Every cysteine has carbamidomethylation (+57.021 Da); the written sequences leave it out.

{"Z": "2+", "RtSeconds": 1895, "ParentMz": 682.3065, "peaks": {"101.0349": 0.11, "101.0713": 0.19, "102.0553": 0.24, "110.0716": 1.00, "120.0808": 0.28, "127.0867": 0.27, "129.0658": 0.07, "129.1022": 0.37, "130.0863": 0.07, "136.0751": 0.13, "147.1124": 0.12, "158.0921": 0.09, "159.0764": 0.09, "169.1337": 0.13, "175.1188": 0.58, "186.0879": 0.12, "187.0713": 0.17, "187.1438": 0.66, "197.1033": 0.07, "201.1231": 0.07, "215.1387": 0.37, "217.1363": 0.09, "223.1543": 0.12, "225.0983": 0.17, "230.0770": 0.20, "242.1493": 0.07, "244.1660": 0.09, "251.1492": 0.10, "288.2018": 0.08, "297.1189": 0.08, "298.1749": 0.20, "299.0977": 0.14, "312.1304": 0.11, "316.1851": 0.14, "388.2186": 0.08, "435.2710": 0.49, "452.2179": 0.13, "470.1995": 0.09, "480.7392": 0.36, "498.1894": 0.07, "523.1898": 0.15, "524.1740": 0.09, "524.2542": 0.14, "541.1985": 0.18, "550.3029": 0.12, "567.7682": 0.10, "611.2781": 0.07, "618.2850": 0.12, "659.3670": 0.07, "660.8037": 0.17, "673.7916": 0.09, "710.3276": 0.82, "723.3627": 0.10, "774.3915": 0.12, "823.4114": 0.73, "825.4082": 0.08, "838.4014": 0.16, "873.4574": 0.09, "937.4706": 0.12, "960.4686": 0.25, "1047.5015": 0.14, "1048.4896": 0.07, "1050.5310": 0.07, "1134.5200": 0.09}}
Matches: {"(+43.01)-GESSHICDFIR": "99%"}
Modifications: carbamylation on the N-terminus
Explained intensity: 57%
Backbone bonds with an ion: 10 of 10
Source protein: Palmitoyl-protein thioesterase 1 (PPT1, P50897)
Measured neutral mass: 1362.598 Da
Annotation: {"175.1188": "y1", "288.2018": "y2", "435.2710": "y3", "550.3029": "y4", "710.3276": "y5", "823.4114": "y6", "960.4686": "y7", "480.7392": "y7 2+", "1047.5015": "y8", "524.2542": "y8 2+", "567.7682": "y9 2+", "101.0349": "b1", "230.0770": "b2", "541.1985": "b5", "158.0921": "y1-NH3", "299.0977": "b3-H2O", "523.1898": "b5-H2O", "673.7916": "precursor-NH3 2+", "197.1033": "int SH-CO", "223.1543": "int HI-CO", "225.0983": "int SH", "251.1492": "int HI", "312.1304": "int SSH", "102.0553": "immonium E", "110.0716": "immonium H", "120.0808": "immonium F"}

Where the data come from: The sample was sourced from Homo sapiens. Sample conditions: material: lung tissue; clinical group: lung squamous cell carcinoma tumor; method: label-free LC-MS/MS, Q Exactive, basic reversed-phase fractionation; fraction: bRPLC fraction 12. MS/MS fragmentation: HCD.